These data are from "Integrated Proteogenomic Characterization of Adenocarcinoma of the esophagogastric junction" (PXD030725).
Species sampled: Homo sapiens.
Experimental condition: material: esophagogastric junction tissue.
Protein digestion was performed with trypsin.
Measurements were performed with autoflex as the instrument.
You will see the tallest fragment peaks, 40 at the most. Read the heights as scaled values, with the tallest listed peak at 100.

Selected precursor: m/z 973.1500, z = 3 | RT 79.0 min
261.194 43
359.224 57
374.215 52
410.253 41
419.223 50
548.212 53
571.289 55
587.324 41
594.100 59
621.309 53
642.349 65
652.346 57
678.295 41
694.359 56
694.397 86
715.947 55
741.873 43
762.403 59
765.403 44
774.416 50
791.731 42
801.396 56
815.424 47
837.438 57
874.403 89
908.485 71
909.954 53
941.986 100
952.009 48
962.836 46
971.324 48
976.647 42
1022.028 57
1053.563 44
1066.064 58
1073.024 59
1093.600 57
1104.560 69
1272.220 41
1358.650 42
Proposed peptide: no peptide assigned
Neutral mass: 2916.428 Da